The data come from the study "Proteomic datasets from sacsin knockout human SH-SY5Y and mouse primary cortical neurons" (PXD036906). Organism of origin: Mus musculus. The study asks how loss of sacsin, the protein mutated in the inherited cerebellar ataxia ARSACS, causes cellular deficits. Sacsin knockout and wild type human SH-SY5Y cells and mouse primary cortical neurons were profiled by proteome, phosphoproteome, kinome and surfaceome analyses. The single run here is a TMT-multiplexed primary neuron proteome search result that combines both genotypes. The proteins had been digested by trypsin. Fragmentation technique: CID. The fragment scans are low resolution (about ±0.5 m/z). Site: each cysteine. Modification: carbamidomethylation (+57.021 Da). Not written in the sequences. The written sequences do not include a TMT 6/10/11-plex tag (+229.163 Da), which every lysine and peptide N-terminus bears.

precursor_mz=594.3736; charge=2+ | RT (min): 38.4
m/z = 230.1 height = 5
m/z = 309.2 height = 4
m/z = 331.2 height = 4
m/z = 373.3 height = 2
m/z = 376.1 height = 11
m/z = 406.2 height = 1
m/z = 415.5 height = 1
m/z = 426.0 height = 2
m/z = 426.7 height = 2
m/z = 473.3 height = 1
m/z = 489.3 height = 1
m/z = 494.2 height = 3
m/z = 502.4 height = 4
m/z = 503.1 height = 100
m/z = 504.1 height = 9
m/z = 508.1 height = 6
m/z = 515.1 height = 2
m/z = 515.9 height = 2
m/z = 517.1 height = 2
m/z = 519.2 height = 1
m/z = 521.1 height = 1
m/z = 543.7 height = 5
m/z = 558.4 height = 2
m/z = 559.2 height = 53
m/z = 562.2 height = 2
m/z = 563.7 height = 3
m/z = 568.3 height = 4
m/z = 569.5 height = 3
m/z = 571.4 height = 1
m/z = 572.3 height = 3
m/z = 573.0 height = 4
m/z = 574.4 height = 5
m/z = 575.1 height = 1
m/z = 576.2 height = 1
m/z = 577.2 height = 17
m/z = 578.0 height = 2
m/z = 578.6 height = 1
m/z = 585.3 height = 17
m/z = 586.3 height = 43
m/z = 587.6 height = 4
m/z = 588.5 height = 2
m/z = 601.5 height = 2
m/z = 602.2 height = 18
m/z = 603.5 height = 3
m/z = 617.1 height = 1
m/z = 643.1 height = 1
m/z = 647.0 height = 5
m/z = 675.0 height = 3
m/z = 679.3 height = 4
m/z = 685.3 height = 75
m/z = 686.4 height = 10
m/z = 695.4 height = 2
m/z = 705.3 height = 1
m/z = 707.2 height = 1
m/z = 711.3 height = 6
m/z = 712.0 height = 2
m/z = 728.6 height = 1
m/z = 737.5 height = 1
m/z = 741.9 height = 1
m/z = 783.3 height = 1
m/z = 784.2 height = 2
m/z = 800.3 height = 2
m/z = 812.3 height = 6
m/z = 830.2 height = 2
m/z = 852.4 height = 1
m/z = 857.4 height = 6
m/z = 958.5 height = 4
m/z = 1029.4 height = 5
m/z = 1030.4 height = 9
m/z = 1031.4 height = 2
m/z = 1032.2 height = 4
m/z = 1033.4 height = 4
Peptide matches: {"TGDVPIK": "99%"}
Modifications: only the fixed ones; Precursor error: -0.1 ppm; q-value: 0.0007; Neutral mass: 1186.733 Da
Ions assigned:
| m/z | ion |
|---|---|
| 376.1 | y1 +K |
| 586.3 | y3 +PI |
| 685.3 | y4 +V |
| 857.4 | y6 +GD |
| 331.2 | b1 +T |
| 503.1 | b3 +GD |
| 602.2 | b4 +V |
| 812.3 | b6 +PI |
| 568.3 | y3-H2O |
| 585.3 | precursor-H2O²⁺ |
| 504.1 | b3 iso1 |
| 686.4 | y4 iso1 |